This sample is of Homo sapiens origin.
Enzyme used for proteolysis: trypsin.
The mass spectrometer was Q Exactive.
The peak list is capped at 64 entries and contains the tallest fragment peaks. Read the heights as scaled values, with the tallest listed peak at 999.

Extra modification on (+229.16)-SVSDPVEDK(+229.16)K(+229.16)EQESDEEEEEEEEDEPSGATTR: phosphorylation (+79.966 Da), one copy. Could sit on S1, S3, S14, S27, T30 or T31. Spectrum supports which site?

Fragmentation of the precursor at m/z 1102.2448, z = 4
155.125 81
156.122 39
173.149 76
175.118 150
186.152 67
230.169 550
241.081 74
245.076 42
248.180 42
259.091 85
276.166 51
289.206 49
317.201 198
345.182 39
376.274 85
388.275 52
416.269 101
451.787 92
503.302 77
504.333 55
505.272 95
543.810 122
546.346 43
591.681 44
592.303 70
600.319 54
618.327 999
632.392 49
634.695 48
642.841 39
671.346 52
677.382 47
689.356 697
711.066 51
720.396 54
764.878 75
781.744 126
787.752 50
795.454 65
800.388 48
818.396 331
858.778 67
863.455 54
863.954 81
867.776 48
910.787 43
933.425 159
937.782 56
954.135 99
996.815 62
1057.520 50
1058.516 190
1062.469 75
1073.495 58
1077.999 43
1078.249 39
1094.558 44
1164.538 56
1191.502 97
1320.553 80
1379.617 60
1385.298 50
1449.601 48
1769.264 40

S14, not S3, is consistent with b3 at 503.302, b13+++ at 720.396 and b8 at 1058.516. Looking at b1 at 317.201, b2 at 416.269 and b8 at 1058.516, the match is with S14, not with S1. The signal assigned to y7 at 689.356, y8 at 818.396 and y9 at 933.425 is compatible with S14 and not with S27. S14 bears the modification, and the peptide is (+229.16)-SVSDPVEDK(+229.16)K(+229.16)EQES(+79.97)DEEEEEEEEDEPSGATTR.

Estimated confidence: 99%
Peak identities:
- y1, 175.12
- whole tag, 230.17
- int. EE-H2O, 241.08
- int. ED, 245.08
- int. EE, 259.09
- y2, 276.17
- a1, 289.21
- b1, 317.20
- y7++, 345.18
- a2, 388.28
- b2, 416.27
- b3, 503.30
- y5, 505.27
- b10+++, 591.68
- y6, 592.30
- b4-H2O, 600.32
- b4, 618.33
- b11+++, 634.70
- y7-H2O, 671.35
- b12+++, 677.38
- y7, 689.36
- b13+++, 720.40
- y8-H2O, 800.39
- y8, 818.40
- y9, 933.43
- b8, 1058.52
- y10, 1062.47
- y11, 1191.50
- y12, 1320.55
- y13, 1449.60